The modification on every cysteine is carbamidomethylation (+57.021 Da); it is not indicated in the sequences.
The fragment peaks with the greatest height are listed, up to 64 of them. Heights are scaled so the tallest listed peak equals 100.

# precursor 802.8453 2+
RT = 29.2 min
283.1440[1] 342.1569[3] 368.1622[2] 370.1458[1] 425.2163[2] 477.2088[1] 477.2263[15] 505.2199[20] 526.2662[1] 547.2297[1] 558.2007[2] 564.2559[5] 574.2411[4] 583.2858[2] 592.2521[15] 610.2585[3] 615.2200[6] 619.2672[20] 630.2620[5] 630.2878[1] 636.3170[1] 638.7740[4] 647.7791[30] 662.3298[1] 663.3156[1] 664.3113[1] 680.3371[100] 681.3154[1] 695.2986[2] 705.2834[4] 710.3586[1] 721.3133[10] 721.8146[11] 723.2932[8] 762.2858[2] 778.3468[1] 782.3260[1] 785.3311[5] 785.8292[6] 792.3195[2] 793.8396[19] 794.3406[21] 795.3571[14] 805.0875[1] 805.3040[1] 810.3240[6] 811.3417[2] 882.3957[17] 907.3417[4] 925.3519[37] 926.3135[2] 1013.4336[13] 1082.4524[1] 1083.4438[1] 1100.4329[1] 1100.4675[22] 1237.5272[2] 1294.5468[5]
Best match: YFGHSMSDPGTSYR
Match probability: 99%
Not ruled out: n/a
Molecular formula: C70H97N19O23S; Monoisotopic mass: 1603.6725 Da; Mass error: +2.2 ppm; Explained intensity: 91%; Bonds covered: 11 of 13
Interpreted peaks: a2 (283.1440) | internal-FGH (342.1569) | b3 (368.1622) | y3 (425.2163) | a4 (477.2263) | b4 (505.2199) | y4 (526.2662) | a5 (564.2559) | b5-H2O (574.2411) | y5 (583.2858) | b5 (592.2521) | y11-H2O(2+) (610.2585) | y11(2+) (619.2672) | y12-H2O(2+) (638.7740) | y12(2+) (647.7791) | y6-H2O (662.3298) | y6-NH3 (663.3156) | y6 (680.3371) | a6 (695.2986) | b6-H2O (705.2834) | y13(2+) (721.3133) | y13(2+) isotope (721.8146) | b6 (723.2932) | a7 (782.3260) | b7-H2O (792.3195) | prec-H2O(2+) (793.8396) | prec-H2O(2+) isotope (794.3406) | y7 (795.3571) | b7 (810.3240) | y8 (882.3957) | b8-H2O (907.3417) | b8 (925.3519) | y9 (1013.4336) | y10-H2O (1082.4524) | y10-NH3 (1083.4438) | y10 (1100.4675) | y11 (1237.5272) | y12 (1294.5468)

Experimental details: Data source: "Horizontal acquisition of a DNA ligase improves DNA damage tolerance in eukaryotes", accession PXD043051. Species of origin: Adineta vaga. Recorded for this sample: material: whole animal soluble protein extract. The protein sample was treated with trypsin for digestion. Spectra from timsTOF Pro.